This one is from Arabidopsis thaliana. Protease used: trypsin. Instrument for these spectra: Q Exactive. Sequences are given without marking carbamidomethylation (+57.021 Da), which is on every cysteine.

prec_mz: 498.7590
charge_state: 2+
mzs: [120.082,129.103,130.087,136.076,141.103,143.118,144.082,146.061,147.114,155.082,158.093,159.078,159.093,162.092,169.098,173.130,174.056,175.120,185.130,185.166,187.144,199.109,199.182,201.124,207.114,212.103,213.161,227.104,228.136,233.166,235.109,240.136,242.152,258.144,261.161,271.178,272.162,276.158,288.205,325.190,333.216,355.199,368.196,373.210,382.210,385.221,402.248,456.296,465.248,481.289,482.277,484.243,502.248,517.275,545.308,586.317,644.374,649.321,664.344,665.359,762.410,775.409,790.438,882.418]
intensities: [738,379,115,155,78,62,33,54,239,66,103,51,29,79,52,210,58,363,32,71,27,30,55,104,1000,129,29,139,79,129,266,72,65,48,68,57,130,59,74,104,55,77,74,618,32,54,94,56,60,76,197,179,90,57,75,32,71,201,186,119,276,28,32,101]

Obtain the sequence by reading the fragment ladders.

A neutral mass of 995.503 Da follows from the precursor at m/z 498.7590 with charge 2+.

y ladder, starting at 19.018 for water plus a proton, read from the C-terminus:
y1 147.114: +128.096 = K
y2 276.158: +129.044 = E
y3 373.210: +97.052 = P
y4 502.248: +129.038 = E
y5 649.321: +147.073 = F
y6 762.410: +113.089 = L/I
Between the last y ion and the whole peptide (MH+): 234.10 = a gap that could be A + Y, or F + S, or H + P

Partial sequence: {234.10}LFEPEK. Each L may be isoleucine.

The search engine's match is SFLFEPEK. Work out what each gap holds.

SF accounts for the 234.10 gap (calc. 234.100).
Whole peptide: calculated 995.496 Da, measured 995.503.

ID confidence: very high
Identified fragments: 207.114 [a2] | 120.082 [immonium F] | 373.210 [y3] | 129.103 [y1-H2O] | 762.410 [y6] | 235.109 [b2] | 147.114 [y1] | 649.321 [y5] | 484.243 [y4-H2O] | 227.104 [int(EP)] | 233.166 [int(FL-CO)] | 130.087 [y1-NH3] | 502.248 [y4] | 355.199 [y3-H2O] | 261.161 [int(FL)] | 276.158 [y2] | 258.144 [y2-H2O] | 199.109 [int(EP-CO)]